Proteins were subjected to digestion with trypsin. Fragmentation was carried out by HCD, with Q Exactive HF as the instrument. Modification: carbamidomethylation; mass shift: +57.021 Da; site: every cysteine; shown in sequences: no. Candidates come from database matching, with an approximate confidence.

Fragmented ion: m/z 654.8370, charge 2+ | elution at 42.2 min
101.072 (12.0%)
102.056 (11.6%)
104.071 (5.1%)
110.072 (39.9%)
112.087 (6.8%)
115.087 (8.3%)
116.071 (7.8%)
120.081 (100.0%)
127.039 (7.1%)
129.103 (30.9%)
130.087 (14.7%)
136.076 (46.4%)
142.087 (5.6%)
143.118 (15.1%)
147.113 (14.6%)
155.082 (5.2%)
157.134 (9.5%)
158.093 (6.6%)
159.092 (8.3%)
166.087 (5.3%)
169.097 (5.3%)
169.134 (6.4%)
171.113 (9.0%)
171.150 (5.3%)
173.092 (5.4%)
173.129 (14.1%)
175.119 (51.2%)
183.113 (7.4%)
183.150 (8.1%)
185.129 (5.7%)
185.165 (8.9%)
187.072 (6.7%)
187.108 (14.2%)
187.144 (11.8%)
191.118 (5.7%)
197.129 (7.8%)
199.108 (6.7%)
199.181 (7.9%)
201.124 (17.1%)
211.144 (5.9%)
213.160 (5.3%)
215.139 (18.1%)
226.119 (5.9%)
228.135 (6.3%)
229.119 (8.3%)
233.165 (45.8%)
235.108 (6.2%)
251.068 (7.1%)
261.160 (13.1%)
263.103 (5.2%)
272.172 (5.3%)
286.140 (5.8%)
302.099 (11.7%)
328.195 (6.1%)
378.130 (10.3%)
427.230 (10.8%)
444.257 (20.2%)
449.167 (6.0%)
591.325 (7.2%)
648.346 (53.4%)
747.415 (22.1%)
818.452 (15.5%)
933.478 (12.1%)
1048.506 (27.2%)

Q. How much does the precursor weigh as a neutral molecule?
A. The value is 1307.659 Da, the product of (m/z − 1.00728) and 2.

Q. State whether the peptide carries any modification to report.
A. No modifications to list.

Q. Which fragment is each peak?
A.
  175.119 y1 +R
  444.257 y4 +PTA
  591.325 y5 +F
  648.346 y6 +G
  747.415 y7 +V
  818.452 y8 +A
  933.478 y9 +D
  1048.506 y10 +D
  261.160 b2 +LF
  158.093 y1-17
  427.230 y4-17
  233.165 a2
  143.118 AV-28 internal
  155.082 TA-18 internal
  171.113 AV internal
  173.092 TA internal
  187.072 DA internal
  199.108 PT internal
  228.135 AVG internal
  235.108 FD-28 internal
  263.103 FD internal
  286.140 DAV internal
  302.099 DDA internal
  378.130 FDD internal
  449.167 FDDA internal
  112.087 R-17 immonium
  120.081 F immonium

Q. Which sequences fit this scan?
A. LFDDAVGFPTAR
Assignment confidence: confident

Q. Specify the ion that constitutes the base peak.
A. The peak at m/z 120.081 is F immonium: the immonium ion of phenylalanine.

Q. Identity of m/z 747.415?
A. The signal at m/z 747.415 corresponds to y7, namely the last 7 residues (VGFPTAR), charge 1+.

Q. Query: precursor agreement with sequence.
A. The error is +6.4 ppm, given a calculated m/z of 654.8328.